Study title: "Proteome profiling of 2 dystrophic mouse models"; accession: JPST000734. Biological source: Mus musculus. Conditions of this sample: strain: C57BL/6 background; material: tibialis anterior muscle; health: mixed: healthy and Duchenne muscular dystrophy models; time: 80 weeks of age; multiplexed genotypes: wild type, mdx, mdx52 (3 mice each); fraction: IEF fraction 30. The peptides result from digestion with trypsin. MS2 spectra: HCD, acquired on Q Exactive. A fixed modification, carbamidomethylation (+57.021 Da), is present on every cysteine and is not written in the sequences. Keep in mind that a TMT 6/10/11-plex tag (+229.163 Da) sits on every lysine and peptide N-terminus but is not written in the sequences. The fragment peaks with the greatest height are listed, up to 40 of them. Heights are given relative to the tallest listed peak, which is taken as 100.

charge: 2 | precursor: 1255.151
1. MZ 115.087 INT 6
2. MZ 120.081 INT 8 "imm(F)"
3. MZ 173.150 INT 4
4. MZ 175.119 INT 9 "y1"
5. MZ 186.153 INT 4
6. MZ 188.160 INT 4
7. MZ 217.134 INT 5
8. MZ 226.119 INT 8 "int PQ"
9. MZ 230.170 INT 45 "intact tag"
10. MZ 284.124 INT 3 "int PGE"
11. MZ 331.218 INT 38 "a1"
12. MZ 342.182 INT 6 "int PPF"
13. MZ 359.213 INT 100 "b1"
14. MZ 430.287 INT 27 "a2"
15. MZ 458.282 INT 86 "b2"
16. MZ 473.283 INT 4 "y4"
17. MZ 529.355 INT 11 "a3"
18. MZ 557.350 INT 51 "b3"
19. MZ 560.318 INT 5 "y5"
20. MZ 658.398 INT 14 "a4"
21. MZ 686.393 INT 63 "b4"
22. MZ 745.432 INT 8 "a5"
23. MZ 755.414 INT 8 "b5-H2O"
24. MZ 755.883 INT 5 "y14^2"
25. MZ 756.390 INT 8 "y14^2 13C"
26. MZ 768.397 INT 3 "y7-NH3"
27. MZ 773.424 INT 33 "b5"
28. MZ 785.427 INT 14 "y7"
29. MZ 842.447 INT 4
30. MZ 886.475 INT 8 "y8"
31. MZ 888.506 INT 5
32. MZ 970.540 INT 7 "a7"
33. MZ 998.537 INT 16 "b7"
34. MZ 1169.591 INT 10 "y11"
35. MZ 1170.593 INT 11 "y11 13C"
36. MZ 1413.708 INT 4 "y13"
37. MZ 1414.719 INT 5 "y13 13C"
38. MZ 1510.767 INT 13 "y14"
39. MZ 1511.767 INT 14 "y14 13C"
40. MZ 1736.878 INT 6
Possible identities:
- EVVESPQPPFPGETPQSGLQR as its M+1 isotope - 90%
Modified residues: only the fixed ones
Chemical formula: C108[13C]4H175N28[15N]O36
Monoisotopic mass: 2507.2859 Da
Matched intensity: 94%
Protein match: SH3 and cysteine-rich domain-containing protein 3 (Stac3, Q8BZ71)
Protein positions: 5-25
Measured neutral mass: 2508.287 Da (M+1 peak)